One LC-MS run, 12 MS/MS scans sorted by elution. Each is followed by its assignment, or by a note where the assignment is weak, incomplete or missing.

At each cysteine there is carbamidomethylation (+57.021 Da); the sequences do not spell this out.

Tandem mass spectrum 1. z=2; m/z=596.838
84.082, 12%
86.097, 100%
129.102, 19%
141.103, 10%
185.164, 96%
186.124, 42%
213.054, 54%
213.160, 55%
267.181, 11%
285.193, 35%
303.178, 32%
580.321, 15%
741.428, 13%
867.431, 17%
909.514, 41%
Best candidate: LVITADGGYRK
How sure: good
Peak identities:
86.097 → imm L/I
185.164 → a2
213.160 → b2
129.102 → y1-H2O
867.431 → y8
580.321 → y5
84.082 → imm K-NH3

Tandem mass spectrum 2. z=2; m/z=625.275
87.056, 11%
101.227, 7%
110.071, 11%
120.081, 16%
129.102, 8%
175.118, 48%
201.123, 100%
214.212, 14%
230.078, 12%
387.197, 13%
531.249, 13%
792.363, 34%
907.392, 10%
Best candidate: DLNDGGFGSPDR
How sure: good
Peak identities:
201.123 → a2
175.118 → y1
792.363 → y8
120.081 → imm F
531.249 → y5
387.197 → y3
230.078 → ND internal
87.056 → imm N
907.392 → y9

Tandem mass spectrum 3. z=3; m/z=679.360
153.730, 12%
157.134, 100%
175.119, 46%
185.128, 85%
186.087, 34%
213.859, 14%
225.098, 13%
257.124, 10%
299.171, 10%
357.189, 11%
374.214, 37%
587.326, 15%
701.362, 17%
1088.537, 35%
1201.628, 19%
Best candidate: LAANLQSHLSSNVNNVAQR
How sure: good
Peak identities:
157.134 → a2
185.128 → b2
175.119 → y1
374.214 → y3
1088.537 → y10
186.087 → AN internal
1201.628 → y11
701.362 → y6
587.326 → y5
225.098 → SH internal
357.189 → y3-NH3
257.124 → AAN internal
299.171 → ANL internal

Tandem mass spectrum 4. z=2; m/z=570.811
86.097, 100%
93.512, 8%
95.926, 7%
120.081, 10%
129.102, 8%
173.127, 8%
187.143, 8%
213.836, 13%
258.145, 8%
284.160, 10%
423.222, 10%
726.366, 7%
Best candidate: LSTLTTTFEK
How sure: tentative
Peak identities:
86.097 → imm L/I
120.081 → imm F
284.160 → b3-H2O
423.222 → y3
129.102 → y1-H2O
173.127 → a2
258.145 → y2-H2O
726.366 → y6

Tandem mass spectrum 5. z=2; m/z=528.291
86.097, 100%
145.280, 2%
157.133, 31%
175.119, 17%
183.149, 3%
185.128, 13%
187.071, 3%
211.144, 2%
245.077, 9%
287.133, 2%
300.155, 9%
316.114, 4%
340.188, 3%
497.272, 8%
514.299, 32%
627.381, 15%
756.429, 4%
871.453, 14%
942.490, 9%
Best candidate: LADELPIER
How sure: firm
Peak identities:
86.097 → imm L/I
514.299 → y4
157.133 → a2
175.119 → y1
627.381 → y5
871.453 → y7
185.128 → b2
300.155 → b3
942.490 → y8
245.077 → DE internal
497.272 → y4-NH3
756.429 → y6
316.114 → ADE internal
183.149 → LP-CO internal
187.071 → AD internal
340.188 → ELP internal
287.133 → y2-NH3
211.144 → LP internal

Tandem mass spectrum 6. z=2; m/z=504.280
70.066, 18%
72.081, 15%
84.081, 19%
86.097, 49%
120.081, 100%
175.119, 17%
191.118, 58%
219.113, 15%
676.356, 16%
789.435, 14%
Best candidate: AFLSTDVVR
How sure: good
Peak identities:
120.081 → imm F
191.118 → a2
86.097 → imm L/I
175.119 → y1
676.356 → y6
219.113 → b2
72.081 → imm V
789.435 → y7

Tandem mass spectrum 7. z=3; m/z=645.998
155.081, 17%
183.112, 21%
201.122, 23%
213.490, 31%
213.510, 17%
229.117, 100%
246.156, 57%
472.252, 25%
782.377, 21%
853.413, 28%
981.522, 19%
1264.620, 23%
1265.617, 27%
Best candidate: LDATGLTPADKAFYPEAR
How sure: good
Peak identities:
229.117 → b2
246.156 → y2
853.413 → y7
1265.617 → y11 isotope
472.252 → y4
1264.620 → y11
201.122 → a2
782.377 → y6
981.522 → y8

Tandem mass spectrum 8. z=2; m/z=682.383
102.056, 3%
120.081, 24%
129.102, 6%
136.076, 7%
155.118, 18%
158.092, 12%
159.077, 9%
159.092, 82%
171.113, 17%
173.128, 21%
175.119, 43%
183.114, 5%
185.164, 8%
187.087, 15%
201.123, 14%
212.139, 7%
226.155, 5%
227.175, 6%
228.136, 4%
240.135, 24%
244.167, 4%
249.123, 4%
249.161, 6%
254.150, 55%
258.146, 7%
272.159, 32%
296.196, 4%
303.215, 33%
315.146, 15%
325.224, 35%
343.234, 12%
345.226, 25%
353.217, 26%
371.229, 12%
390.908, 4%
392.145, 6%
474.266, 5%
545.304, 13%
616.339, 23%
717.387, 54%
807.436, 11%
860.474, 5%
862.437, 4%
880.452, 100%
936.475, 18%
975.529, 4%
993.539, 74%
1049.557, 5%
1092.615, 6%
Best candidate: LGTVLYTAAEGLR
How sure: firm
Peak identities:
880.452 → y8
993.539 → y9
254.150 → b3-H2O
717.387 → y7
175.119 → y1
272.159 → b3
353.217 → b4-H2O
345.226 → y3
240.135 → GTV-H2O internal
616.339 → y6
173.128 → TV-CO internal
171.113 → b2
201.123 → TV internal
545.304 → y5
343.234 → a4
371.229 → b4
158.092 → y1-NH3
159.077 → GT internal
136.076 → imm Y
258.146 → GTV internal
1092.615 → y10
474.266 → y4
183.114 → TV-H2O internal
975.529 → y9-H2O
862.437 → y8-H2O
244.167 → a3
102.056 → imm E
Further peaks fit a co-eluting peptide: GAWLEFEIDKR [z=2] - y2 303.215, b3 315.146, y6 807.436, y7 936.475, y8 1049.557

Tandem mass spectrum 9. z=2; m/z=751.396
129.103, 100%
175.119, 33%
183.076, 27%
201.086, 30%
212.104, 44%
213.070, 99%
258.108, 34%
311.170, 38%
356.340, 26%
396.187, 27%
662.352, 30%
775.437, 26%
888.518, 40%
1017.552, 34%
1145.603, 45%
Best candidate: EAGVGAELIASVTER
How sure: firm
Peak identities:
1145.603 → y11
888.518 → y8
258.108 → b3
1017.552 → y9
175.119 → y1
201.086 → b2
662.352 → y6
396.187 → b5-H2O
183.076 → b2-H2O
775.437 → y7

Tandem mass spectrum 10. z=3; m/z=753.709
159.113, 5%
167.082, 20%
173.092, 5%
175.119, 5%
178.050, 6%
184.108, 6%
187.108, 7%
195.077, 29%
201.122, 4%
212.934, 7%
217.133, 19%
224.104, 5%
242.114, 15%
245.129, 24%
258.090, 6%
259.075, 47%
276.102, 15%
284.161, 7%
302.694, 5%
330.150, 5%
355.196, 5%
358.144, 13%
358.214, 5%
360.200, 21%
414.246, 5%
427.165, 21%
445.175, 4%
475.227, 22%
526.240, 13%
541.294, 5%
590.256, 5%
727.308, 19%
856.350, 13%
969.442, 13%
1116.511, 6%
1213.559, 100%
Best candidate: QM(+15.99)VSVATSLIPFLEHDDANR
How sure: firm
Peak identities:
1213.559 → y10
259.075 → b2-NH3
245.129 → PF internal
475.227 → y4
360.200 → y3
727.308 → y6
217.133 → PF-CO internal
276.102 → b2
969.442 → y8
856.350 → y7
358.144 → b3-NH3
187.108 → VS internal
1116.511 → y9
258.090 → b2-H2O
175.119 → y1
173.092 → AT internal
590.256 → y5
159.113 → VS-CO internal
358.214 → IPF internal
445.175 → b4-NH3
201.122 → SL internal

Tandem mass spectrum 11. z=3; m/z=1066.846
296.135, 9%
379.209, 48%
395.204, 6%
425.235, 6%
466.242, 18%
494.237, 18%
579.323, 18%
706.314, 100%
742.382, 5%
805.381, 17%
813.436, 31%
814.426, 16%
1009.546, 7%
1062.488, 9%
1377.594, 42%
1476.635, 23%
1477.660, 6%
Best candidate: TGHVAIYAPVLDDEGAIVGEEEQVPDDFGR
How sure: good
Peak identities:
706.314 → y6
379.209 → y3
1377.594 → y12
813.436 → b8
494.237 → y4
466.242 → b5
579.323 → b6
805.381 → y7
296.135 → b3
1062.488 → y9
1009.546 → b10
395.204 → b4
742.382 → b7

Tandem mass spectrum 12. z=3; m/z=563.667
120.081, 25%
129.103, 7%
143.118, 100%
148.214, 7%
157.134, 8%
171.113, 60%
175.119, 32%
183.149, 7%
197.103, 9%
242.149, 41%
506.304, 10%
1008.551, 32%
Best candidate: GIALIGRPLYEAFIR
How sure: good
Peak identities:
143.118 → a2
171.113 → b2
242.149 → b3
175.119 → y1
1008.551 → y8
120.081 → imm F
506.304 → y4

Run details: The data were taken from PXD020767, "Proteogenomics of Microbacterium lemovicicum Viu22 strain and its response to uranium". Organism of origin: Microbacterium sp. LEw-1055. The sample: strain: Viu22. For digestion, trypsin was used. Spectra were acquired on Q Exactive HF.